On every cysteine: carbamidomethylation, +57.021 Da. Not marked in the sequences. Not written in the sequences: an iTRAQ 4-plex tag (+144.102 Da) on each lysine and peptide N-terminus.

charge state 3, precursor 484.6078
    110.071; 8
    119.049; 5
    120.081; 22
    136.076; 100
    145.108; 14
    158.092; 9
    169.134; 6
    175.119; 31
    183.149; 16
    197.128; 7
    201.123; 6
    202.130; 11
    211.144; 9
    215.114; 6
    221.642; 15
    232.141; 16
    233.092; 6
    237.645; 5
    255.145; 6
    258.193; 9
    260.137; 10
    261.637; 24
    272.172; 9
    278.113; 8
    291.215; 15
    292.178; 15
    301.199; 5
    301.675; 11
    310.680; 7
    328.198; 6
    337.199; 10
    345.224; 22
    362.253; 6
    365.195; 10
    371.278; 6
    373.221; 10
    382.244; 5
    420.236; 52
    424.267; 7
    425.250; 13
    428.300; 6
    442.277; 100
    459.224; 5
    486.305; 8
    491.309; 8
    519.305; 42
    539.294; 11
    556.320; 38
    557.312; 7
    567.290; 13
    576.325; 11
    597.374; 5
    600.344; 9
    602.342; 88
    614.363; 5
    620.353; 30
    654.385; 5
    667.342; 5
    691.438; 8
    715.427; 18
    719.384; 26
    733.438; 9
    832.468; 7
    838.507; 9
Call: FQVTLYNPLGR - firm
Chemical formula: C65[13C]3H106N17[15N]O17; Theoretical neutral mass: 1450.8054 Da; Bond coverage: 10 of 10; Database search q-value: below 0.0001; Protein: Lysosomal alpha-mannosidase (Man2b1, O09159); Protein positions: 510-520; Species: Mus musculus; Precursor neutral mass: 1450.802 Da; Order not fixed by the main ion series: none
Assigned peaks: Imm-Y (136.076), y4 (442.277), b4-H2O (602.342), b2 (420.236), b3 (519.305), y5 (556.320), y1 (175.119), b4 (620.353), y6 (719.384), Imm-F (120.081), y3 (345.224), b5-H2O (715.427), y2 (232.141), internal-PL-CO (183.149), b1 (292.178), y4++ (221.642), whole tag (145.108), y4-NH3 (425.250), y5-NH3 (539.294), b5 (733.438), y1-NH3 (158.092), internal-PL (211.144), a3 (491.309), internal-YN (278.113), y4-H2O (424.267), y7 (832.468), internal-VT (201.123), y3-NH3 (328.198), y2-NH3 (215.114)

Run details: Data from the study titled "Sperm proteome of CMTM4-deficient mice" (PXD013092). Sample species: Mus musculus. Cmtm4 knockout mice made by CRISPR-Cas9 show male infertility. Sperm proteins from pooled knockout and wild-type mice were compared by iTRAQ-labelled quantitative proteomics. Conditions of this sample: material: sperm; itraq mix: Cmtm4 knockout and wild type. The peptides come from proteins digested with trypsin. Instrument used: Q Exactive.